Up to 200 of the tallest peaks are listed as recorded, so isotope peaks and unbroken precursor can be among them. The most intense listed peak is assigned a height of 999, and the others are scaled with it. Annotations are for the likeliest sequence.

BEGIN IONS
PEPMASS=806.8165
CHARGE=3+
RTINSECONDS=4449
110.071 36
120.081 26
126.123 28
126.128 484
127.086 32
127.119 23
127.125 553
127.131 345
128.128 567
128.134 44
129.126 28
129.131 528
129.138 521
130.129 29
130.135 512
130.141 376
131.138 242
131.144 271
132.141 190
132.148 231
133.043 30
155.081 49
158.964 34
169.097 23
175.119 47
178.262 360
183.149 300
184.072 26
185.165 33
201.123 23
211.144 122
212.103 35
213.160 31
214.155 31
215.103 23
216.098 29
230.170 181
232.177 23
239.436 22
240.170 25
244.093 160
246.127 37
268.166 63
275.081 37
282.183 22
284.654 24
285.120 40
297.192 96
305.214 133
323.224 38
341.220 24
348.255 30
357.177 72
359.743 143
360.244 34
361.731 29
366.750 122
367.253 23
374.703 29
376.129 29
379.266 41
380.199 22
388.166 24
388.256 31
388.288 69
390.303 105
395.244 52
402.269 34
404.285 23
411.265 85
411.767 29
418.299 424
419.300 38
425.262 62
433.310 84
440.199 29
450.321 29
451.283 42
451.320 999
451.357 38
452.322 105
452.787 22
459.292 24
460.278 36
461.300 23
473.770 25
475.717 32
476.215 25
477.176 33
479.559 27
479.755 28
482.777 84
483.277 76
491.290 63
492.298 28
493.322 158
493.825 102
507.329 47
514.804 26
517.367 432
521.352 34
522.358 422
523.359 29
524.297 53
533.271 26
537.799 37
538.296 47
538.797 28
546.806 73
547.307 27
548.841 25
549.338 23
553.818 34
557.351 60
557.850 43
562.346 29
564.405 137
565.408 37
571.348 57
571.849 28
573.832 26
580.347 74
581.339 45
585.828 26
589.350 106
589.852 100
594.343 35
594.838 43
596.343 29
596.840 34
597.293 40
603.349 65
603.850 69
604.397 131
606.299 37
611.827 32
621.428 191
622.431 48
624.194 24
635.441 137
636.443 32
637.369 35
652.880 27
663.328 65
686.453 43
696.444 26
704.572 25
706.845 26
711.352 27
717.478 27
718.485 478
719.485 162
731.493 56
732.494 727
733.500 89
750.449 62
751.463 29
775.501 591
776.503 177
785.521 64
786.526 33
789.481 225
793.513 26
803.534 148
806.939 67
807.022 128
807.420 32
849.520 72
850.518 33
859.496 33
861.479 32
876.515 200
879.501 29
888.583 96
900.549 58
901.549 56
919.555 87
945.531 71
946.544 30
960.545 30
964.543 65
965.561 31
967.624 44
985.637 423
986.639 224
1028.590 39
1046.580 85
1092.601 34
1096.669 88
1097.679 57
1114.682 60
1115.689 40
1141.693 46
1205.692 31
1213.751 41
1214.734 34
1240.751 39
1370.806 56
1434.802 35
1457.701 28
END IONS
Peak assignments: {"126.123": "reporter ion", "126.128": "reporter ion", "127.119": "reporter ion", "127.125": "reporter ion", "127.131": "reporter ion", "128.128": "reporter ion", "128.134": "reporter ion", "129.126": "reporter ion", "129.131": "reporter ion", "129.138": "reporter ion", "130.129": "reporter ion", "130.135": "reporter ion", "130.141": "reporter ion", "131.138": "reporter ion", "131.144": "reporter ion", "132.141": "reporter ion", "132.148": "reporter ion", "212.103": "int. GPG", "268.166": "int. PLG", "305.214": "whole tag", "341.220": "int. QLV", "357.177": "int. DQL", "359.743": "y4^2", "360.244": "y4^2 M+1", "388.256": "y5^2", "425.262": "b5^2", "433.310": "y1-18", "451.320": "y1", "452.322": "y1 M+1", "473.770": "b6-18^2", "482.777": "b6^2", "483.277": "b6^2 M+1", "493.322": "y7^2", "493.825": "y7^2 M+1", "537.799": "b7-18^2", "538.296": "b7-17^2", "538.797": "b7-17^2 M+1", "546.806": "b7^2", "547.307": "b7^2 M+1", "548.841": "y8-18^2", "549.338": "y8-18^2 M+1", "564.405": "y2", "565.408": "y2 M+1", "580.347": "b2", "594.343": "b8-18^2", "594.838": "b8-17^2", "603.349": "b8^2", "603.850": "b8^2 M+1", "604.397": "y3-17", "621.428": "y3", "622.431": "y3 M+1", "637.369": "b3", "652.880": "b9^2", "686.453": "b4-64", "718.485": "y4", "719.485": "y4 M+1", "750.449": "b4", "775.501": "y5", "776.503": "y5 M+1", "785.521": "b5-64", "786.526": "b5-64 M+1", "849.520": "b5", "850.518": "b5 M+1", "888.583": "y6", "900.549": "b6-64", "901.549": "b6-64 M+1", "964.543": "b6", "985.637": "y7", "986.639": "y7 M+1", "1092.601": "b7", "1096.669": "y8-18", "1097.679": "y8-18 M+1", "1114.682": "y8", "1115.689": "y8 M+1", "1141.693": "b8-64", "1205.692": "b8", "1213.751": "y9"}
Leading candidate: K(+304.21)M(+15.99)GLVDQLVEPLGPGIK(+304.21) (prob. 0.90); or (+304.21)-KM(+15.99)GLVDQLVEPLGPGIK(+304.21) (prob. 0.10)
Same sequence; the site is what is uncertain.
Molecular formula: C97[13C]14H190N22[15N]4O30S; Theoretical neutral mass: 2417.4213 Da; Precursor error: +2.6 ppm; Explained intensity: 58%; Bonds covered: 15 of 16; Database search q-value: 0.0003; Species: Mus musculus; Neutral mass: 2417.428 Da

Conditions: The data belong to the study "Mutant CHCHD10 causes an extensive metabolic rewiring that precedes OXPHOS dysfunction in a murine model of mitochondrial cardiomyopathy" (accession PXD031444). The sample was prepared from Mus musculus. Sample conditions: material: heart. Proteolytic enzyme: trypsin. Run on Orbitrap Fusion Lumos, fragmented with HCD.